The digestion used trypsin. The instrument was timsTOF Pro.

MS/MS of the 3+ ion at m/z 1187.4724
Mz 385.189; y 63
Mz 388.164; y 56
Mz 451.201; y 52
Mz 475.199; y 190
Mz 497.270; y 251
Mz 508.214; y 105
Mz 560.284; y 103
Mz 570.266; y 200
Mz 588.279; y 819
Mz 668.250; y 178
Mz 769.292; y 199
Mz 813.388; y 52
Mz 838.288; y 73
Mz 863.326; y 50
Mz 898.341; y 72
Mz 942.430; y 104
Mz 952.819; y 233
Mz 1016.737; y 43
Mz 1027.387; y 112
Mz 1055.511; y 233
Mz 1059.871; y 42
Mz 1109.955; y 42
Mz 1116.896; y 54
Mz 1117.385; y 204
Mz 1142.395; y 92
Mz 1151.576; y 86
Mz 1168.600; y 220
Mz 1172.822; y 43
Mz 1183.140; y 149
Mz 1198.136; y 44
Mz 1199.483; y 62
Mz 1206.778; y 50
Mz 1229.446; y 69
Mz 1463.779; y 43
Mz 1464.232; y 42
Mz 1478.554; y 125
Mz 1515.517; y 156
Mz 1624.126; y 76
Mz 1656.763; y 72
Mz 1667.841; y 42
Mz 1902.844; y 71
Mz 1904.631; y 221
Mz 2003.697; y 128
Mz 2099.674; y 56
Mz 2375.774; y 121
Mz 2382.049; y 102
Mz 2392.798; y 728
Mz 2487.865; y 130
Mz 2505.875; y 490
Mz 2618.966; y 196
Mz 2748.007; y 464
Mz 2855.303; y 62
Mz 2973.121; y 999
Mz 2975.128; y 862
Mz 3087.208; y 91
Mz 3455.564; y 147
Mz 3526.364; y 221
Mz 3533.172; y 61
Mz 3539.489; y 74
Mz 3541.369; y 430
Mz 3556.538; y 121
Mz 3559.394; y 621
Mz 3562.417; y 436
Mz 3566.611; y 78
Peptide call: NSIC(cam)IPQELLC(cam)NDVNDC(cam)GDNSDEETC(cam)GSC(cam)GK
Conf.: 99%
Other contenders: -
PTMs: carbamidomethylation on C4, carbamidomethylation on C11, carbamidomethylation on C17, carbamidomethylation on C26 and carbamidomethylation on C29
Molecular formula: C136H218N42O60S5
Calculated monoisotopic mass: 3559.3902 Da
Backbone bonds with an ion: 20 of 30
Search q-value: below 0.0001
Source protein: Low-density lipoprotein receptor-related protein 2 isoform X1 (si:dkey-88l16.3, A0A9R0A8Y0)
Assignments: 451.201 (y4), 508.214 (y5), 668.250 (y6), 769.292 (y7), 898.341 (y8), 1027.387 (y9), 1142.395 (y10), 1229.446 (y11), 1515.517 (y14), 838.288 (y15^2+), 1904.631 (y17), 952.819 (y17^2+), 2003.697 (y18), 1059.871 (y19^2+), 1116.896 (y20^2+), 2392.798 (y21), 2505.875 (y22), 2618.966 (y23), 2748.007 (y24), 2973.121 (y26), 475.199 (b4), 588.279 (b5), 813.388 (b7), 942.430 (b8), 1055.511 (b9), 1168.600 (b10), 1656.763 (b14), 2375.774 (y21-NH3), 2487.865 (y22-H2O), 1478.554 (y26-NH3^2+), 570.266 (b5-H2O), 1151.576 (b10-NH3), 560.284 (a5), 388.164 (int. LC(cam)N)